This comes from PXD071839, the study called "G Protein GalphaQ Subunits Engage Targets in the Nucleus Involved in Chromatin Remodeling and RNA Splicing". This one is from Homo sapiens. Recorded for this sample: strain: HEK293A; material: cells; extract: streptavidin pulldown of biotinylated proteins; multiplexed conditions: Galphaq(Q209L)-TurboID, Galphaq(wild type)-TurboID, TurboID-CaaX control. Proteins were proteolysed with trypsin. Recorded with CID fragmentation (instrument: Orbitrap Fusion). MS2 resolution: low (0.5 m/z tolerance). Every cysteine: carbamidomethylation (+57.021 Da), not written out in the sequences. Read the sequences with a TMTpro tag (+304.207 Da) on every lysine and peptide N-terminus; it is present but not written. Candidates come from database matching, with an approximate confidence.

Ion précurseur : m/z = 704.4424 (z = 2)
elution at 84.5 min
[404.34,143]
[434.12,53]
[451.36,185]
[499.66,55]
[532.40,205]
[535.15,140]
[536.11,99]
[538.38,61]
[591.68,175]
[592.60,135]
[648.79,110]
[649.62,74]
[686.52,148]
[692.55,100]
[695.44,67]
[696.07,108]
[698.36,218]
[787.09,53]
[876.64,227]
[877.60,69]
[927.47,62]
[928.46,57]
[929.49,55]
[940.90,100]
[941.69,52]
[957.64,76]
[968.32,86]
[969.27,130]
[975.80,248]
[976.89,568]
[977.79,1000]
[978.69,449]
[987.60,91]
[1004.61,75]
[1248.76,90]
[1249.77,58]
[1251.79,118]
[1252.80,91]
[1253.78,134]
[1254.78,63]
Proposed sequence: VQPSQIK
ID confidence: fairly confident
Runners-up: none close
Monoisotopic mass: 1406.8742 Da
Mass error: -2.8 ppm
Share of listed intensity explained: 21%
Backbone bonds with an ion: 4 of 6
Protein: Bridge-like lipid transfer protein family member 1 (BLTP1, Q2LD37)
Location: 4049-4055
Taxon: Homo sapiens
Precursor neutral mass: 1406.870 Da
Order taken from the database: P3-S4, Q5-I6
Peak labels: y_1 at 451.36; y_3 at 692.55; y_5 at 876.64; y_6 at 1004.61; b_1 at 404.34; b_2 at 532.40; b_6 at 957.64; y_6-NH3 at 987.60; prec-H2O++ at 695.44; y_5 isotope at 877.60